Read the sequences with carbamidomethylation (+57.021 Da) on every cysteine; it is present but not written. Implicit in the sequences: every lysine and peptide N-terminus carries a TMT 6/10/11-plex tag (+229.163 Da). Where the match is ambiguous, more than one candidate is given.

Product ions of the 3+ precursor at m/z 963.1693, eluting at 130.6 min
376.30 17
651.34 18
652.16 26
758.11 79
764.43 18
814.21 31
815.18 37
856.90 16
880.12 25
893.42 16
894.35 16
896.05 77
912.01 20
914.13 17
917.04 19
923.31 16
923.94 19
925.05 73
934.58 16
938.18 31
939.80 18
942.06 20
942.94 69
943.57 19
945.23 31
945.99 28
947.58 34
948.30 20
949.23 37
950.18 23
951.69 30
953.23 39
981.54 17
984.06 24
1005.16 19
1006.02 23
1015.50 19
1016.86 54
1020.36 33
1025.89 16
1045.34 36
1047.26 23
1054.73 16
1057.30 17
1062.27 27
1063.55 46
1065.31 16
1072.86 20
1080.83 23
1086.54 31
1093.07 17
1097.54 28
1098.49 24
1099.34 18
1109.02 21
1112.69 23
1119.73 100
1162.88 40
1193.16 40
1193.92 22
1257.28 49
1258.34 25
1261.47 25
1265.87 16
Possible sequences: {"DHEEYNIGVLDIYGFEIFQK": "90%"}
Molecular formula: C129[13C]8H201N27[15N]2O39
Monoisotopic mass: 2886.4846 Da
Error: +0.5 ppm
Explained intensity: 17%
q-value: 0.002
Source protein: Unconventional myosin-Ie (Myo1e, E9Q634)
Protein positions: 378-397
Taxon: Mus musculus
Residues whose order the peaks leave open: D1-D11, G14-F15, F18-Q19
Matched peaks: 758.11 is b11^2 | 896.05 is b13^2 | 814.21 is b12^2 | 1097.54 is y7 | 1098.49 is y7+i | 651.34 is y3 | 764.43 is y4 | 376.30 is y1 | 893.42 is y5

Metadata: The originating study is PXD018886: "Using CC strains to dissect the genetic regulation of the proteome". Sample species: Mus musculus. Conditions of this sample: material: liver; strain: Collaborative Cross inbred strains (mixed); mixed: 10 Collaborative Cross mice of both sexes plus pooled reference channel. Enzymatic digestion was performed using trypsin. Spectra were acquired by CID fragmentation; the instrument was Orbitrap Fusion Lumos. Low-resolution MS/MS; allow 0.5 m/z on fragment masses.